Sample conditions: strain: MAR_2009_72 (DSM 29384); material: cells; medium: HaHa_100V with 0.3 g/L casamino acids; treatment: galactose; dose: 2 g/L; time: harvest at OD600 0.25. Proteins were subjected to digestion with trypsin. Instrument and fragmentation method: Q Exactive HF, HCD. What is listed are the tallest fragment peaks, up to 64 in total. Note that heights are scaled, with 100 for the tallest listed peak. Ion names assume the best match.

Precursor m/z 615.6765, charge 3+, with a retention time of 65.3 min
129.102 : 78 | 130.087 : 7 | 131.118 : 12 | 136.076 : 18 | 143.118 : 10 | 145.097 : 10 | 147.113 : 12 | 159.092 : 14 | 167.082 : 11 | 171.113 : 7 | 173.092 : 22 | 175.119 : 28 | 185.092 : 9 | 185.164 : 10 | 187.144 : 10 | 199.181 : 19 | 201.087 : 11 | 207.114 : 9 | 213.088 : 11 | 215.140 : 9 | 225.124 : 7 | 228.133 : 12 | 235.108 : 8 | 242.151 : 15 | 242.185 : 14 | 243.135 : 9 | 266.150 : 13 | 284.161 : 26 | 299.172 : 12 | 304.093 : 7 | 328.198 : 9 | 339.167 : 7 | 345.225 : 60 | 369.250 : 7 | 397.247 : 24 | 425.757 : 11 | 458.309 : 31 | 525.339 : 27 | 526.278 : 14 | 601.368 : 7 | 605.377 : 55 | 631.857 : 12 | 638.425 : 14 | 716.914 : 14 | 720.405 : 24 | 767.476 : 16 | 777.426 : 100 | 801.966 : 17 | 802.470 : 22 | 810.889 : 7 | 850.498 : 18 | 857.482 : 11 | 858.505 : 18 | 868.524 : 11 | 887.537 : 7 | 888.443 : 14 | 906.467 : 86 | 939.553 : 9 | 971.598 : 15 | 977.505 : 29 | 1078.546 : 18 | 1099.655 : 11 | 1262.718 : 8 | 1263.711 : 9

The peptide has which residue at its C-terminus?
Arginine [R].

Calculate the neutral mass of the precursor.
1844.008 Da; that is (m/z − 1.00728) times 3.

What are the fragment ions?
143.12 internal-IG-CO; 145.10 internal-TA-CO; 167.08 internal-PS-H2O; 171.11 internal-IG; 173.09 internal-TA; 175.12 y1; 185.09 internal-PS; 201.09 internal-AE; 215.14 internal-IE-CO; 225.12 internal-IE-H2O; 242.19 b2; 243.14 internal-IE; 266.15 internal-PSV-H2O; 284.16 internal-PSV; 328.20 y3-NH3; 345.23 y3; 397.25 internal-IPSV; 425.76 b8-H2O²⁺; 458.31 y4; 525.34 b5; 605.38 y5; 638.43 b6; 720.41 y6; 777.43 y7; 850.50 b8-H2O; 906.47 y8; 939.55 b9; 977.51 y9; 1078.55 y10

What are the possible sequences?
KIPSVIETAEGDFIGIR
Estimated probability: 0.99